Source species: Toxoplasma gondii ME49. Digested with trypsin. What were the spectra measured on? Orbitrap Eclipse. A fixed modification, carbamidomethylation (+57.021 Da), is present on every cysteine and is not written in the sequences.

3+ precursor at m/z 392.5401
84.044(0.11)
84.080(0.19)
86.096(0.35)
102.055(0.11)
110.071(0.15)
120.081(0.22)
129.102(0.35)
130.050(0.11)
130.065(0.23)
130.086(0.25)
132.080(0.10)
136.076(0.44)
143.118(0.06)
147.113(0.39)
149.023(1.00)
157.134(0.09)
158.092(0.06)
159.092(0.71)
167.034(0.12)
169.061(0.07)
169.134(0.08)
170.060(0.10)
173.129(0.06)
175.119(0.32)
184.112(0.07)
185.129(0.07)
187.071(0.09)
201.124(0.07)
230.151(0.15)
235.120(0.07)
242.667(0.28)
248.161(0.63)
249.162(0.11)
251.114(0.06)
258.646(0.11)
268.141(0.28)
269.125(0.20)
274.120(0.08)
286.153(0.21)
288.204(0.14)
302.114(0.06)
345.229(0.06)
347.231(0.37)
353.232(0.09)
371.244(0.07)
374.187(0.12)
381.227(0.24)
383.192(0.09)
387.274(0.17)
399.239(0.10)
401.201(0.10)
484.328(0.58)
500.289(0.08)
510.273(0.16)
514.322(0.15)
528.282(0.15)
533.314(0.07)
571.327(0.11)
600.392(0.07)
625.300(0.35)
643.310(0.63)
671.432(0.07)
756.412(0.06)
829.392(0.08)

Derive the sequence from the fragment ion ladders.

The 3+ precursor ion, m/z 392.5401, has neutral mass 1174.598 Da.

Start at 19.018 (water plus a proton) and follow the y series from the C-terminus:
y1 147.113: +128.095 = K
y2 248.161: +101.048 = T
y3 347.231: +99.070 = V
y4 533.314: +186.083 = W
Gap between the last y ion and the whole peptide (MH+): 642.29 = a stretch of undetermined residues

b ions: N-terminus first, starting mass one proton (1.007):
b2 286.153: +285.146 = possibly E + R, or V + W
b3 399.239: +113.086 = L/I
b4 528.282: +129.043 = E
b5 643.310: +115.028 = D
b6 829.392: +186.082 = W
Last b -> MH+ - H2O (whole peptide): 328.20 = a stretch of undetermined residues

What the steps support is {285.146}LEDWVTK; they leave the rest open. Mass does not tell L from I, so L stands for either.

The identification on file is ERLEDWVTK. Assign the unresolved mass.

ER accounts for the 285.146 gap (calc. 285.144).
The whole peptide comes to 1174.598 Da, against 1174.598 measured.

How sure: 99%
Peak annotations:
84.044 → immonium E-H2O
84.080 → immonium K-NH3
86.096 → immonium L/I
102.055 → a1
129.102 → y1-H2O
130.086 → y1-NH3
147.113 → y1
159.092 → immonium W
173.129 → int. VT-CO
201.124 → int. VT
230.151 → y2-H2O
248.161 → y2
258.646 → y4-NH3^2
268.141 → b2-H2O
269.125 → b2-NH3
274.120 → int. DW-CO
286.153 → b2
302.114 → int. DW
347.231 → y3
371.244 → a3
381.227 → b3-H2O
399.239 → b3
500.289 → a4
510.273 → b4-H2O
528.282 → b4
533.314 → y4
625.300 → b5-H2O
643.310 → b5
829.392 → b6